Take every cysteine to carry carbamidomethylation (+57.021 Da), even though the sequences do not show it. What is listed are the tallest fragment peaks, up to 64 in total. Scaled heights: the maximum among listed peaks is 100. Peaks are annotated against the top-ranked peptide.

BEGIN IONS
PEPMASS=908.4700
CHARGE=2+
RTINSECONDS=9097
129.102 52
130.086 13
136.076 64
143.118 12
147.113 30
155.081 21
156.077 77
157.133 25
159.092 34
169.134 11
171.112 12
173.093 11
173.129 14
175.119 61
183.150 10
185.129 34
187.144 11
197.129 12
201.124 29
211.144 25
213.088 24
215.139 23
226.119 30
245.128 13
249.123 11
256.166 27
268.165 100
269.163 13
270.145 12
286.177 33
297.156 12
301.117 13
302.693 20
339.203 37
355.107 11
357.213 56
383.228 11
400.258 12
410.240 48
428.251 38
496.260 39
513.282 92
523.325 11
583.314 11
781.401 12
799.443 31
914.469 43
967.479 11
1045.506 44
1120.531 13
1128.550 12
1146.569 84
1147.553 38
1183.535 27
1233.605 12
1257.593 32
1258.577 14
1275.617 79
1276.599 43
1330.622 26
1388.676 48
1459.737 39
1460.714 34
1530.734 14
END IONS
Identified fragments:
ion	m/z
y1	156.077
y2	269.163
y4	513.282
y7	799.443
y8	914.469
y9	1045.506
y10	1146.569
y11	1275.617
y12	1388.676
y13	1459.737
y14	1530.734
b2	173.093
b3	286.177
b4	357.213
b5	428.251
y10-H2O	1128.550
y11-H2O	1257.593
y11-NH3	1258.577
b2-H2O	155.081
b3-H2O	268.165
b4-H2O	339.203
b5-H2O	410.240
b6-H2O	523.325
a5	400.258
int LA-CO	157.133
int LA	185.129
int TL-CO	187.144
int TL-H2O	197.129
int TL	215.139
int PF	245.128
int LAA	256.166
Match: ATLAALETMDTGKPFLH (almost certain)
Modifications: none | Elemental formula: C81H130N20O25S | Error: +1.0 ppm | Explained intensity: 59% | Bond coverage: 12 of 16 | From protein: Retinaldehyde dehydrogenase 3 (ALDH1A3, P47895) | Observed mass: 1814.925 Da | Order taken from the database: A1-T2, T11-K13, P14-F15

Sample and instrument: Species of origin: Homo sapiens. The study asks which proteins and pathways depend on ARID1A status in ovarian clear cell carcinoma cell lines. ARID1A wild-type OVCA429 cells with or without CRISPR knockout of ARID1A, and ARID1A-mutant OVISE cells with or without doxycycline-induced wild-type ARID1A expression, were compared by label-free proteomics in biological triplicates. Sample details: strain: OVISE; material: cultured cells; genotype: ARID1A mutant with tet-inducible wild-type ARID1A; treatment: vehicle (DMSO); time: 96 h; medium: RPMI 1640 with 10% fetal calf serum. Fragmentation method: HCD.